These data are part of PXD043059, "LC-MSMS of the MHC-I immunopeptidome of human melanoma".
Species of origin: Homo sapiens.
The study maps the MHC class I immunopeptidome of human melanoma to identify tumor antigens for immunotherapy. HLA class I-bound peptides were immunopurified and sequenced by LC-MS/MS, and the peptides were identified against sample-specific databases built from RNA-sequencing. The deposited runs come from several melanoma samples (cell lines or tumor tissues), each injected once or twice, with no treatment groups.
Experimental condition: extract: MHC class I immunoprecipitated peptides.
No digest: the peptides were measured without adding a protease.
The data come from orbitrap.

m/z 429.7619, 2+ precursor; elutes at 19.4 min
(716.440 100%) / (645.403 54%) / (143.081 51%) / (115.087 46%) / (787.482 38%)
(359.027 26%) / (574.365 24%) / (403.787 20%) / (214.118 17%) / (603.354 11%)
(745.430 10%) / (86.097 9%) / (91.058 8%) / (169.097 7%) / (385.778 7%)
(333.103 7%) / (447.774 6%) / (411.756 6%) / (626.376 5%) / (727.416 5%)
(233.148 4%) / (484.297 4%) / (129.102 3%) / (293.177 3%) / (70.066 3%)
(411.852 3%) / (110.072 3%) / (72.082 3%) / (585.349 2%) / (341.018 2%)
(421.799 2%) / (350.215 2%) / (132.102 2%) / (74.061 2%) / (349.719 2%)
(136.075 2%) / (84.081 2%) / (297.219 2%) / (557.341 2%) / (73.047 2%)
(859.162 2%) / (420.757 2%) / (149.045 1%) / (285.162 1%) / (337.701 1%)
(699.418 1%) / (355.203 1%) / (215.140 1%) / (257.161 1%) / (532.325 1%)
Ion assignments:
132.102 → y1 +L
233.148 → y2 +T
574.365 → y5 +GRK
645.403 → y6 +A
716.440 → y7 +A
787.482 → y8 +A
143.081 → b2 +AA
214.118 → b3 +A
626.376 → b7
727.416 → b8 +T
215.140 → y2-H2O
557.341 → y5-NH3
699.418 → y7-NH3
349.719 → y7-H2O++
115.087 → a2
420.757 → p-H2O++
74.061 → imm T
84.081 → imm K-NH3
86.097 → imm L/I
Putative peptide: AAAAGRKTL
Reliability: confident, 99%
Formula: C36H67N13O11
Theoretical neutral mass: 857.5083 Da
Precursor mass error: +1.1 ppm
Explained intensity: 70%
Protein: Mitochondrial nucleoid-associated protein 1 (MTNAP1, Q9BSJ5)
Position in protein: 448-456
Species: Homo sapiens
Observed mass: 857.509 Da
Order taken from the database: G5-K7